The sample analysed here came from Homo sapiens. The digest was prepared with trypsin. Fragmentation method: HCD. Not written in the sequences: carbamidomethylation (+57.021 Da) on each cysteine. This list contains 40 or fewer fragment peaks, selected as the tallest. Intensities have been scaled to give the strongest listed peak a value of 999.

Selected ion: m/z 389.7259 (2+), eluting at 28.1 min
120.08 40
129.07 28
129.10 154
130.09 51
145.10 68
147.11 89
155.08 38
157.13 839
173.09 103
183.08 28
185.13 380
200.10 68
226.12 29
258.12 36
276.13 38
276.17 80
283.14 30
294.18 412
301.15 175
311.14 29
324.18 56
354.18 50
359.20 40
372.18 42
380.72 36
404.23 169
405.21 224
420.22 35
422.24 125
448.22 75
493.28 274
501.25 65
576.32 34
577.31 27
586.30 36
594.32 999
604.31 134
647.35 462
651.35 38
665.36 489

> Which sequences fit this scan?
LATAQFK
Certainty: 0.99

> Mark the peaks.
y5 (594.32), a2 (157.13), y6 (665.36), y6-H2O (647.35), y2 (294.18), b2 (185.13), y4 (493.28), y3-NH3 (405.21), internal-TAQ (301.15), y3-H2O (404.23), y1-H2O (129.10), y3 (422.24), internal-AT (173.09), y1 (147.11), y2-H2O (276.17), internal-TAQF (448.22), internal-AT-CO (145.10), internal-AQ (200.10), y6-H2O²⁺ (324.18), y1-NH3 (130.09), internal-ATAQ (372.18), imm. F (120.08), internal-AT-H2O (155.08), internal-QF (276.13), prec-H2O²⁺ (380.72), y5-H2O (576.32), internal-TAQ-H2O (283.14)